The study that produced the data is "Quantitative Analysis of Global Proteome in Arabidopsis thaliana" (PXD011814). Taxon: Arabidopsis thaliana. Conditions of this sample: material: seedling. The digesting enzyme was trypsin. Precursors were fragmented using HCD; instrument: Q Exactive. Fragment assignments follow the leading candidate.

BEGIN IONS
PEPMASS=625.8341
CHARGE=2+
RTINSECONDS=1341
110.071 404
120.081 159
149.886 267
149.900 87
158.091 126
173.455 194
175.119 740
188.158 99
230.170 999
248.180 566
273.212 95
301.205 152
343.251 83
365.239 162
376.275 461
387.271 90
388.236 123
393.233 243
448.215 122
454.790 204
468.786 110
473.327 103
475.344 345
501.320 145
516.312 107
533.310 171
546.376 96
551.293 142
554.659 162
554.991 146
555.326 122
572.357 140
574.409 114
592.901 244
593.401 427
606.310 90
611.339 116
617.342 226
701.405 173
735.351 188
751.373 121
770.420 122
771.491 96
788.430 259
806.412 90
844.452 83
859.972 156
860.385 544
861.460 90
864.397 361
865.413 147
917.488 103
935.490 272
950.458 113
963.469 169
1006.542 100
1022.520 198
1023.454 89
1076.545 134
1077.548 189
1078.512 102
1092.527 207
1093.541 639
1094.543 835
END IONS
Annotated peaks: {"y1 +R": 175.119, "y3 +VL": 387.271, "y4 +E": 516.312, "y8": 950.458, "b1 +[TMT6plex]-A": 301.205, "b2 +S": 388.236, "b4 +SM": 606.310, "b5 +E": 735.351, "b6 +E": 864.397, "b7 +V": 963.469, "b8 +L": 1076.545, "y1-NH3": 158.091, "a1": 273.212, "tag ion": 230.170}
Best match: [TMT6plex]-ASSMEEVLR
Estimated probability: 99%
Mods: a TMT 6/10/11-plex tag on the N-terminus
Bond coverage: 7 of 8
Probably mixed in: [TMT6plex]-SALAESFAAR, 2+, precursor 626.35. Ions: b3 501.320, y5 551.293, b4 572.357, b5 701.405, y7 751.373, b6 788.430, y9 935.490, b8 1006.542